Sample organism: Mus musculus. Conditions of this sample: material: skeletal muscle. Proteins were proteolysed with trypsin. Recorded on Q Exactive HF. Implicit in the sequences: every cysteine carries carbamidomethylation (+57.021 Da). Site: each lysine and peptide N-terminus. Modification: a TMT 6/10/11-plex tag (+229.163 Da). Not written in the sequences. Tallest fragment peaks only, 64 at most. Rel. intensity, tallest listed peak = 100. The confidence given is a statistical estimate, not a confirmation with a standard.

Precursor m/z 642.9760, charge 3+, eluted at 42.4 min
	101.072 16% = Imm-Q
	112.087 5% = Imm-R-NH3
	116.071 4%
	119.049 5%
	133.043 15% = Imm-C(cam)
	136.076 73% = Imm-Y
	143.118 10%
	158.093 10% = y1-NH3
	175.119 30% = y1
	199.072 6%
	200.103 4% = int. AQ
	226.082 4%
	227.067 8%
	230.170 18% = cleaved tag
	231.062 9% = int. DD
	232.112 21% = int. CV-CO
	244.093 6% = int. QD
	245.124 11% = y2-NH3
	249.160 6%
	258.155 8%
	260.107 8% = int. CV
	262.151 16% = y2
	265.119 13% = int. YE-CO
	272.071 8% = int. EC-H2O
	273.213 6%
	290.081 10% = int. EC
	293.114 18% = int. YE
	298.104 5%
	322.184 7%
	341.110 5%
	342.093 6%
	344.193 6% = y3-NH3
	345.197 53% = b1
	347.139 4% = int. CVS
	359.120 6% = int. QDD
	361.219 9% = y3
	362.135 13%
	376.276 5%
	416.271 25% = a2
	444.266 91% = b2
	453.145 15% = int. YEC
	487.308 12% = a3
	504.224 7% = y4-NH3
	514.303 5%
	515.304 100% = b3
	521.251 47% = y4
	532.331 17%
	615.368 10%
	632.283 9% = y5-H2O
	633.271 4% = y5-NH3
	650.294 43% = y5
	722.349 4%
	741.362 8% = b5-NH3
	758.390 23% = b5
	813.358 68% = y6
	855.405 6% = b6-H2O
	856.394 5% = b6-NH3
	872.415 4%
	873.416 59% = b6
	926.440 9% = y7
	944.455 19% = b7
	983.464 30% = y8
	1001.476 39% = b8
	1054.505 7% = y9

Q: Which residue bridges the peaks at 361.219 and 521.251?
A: Here the gap is 160.032, a match for cysteine (C) with carbamidomethylation with its residue mass of 160.031.

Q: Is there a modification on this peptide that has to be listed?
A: Modifications to report: none.

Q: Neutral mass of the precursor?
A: 1925.906 Da. Working: subtract the proton mass 1.00728 from the m/z, then multiply by 3.

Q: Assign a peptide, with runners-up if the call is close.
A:
1. DVAQDDAGLYECVSR (almost certain, 99%)

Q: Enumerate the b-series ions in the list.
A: b1, b2, b3, b5, b6, b7 and b8.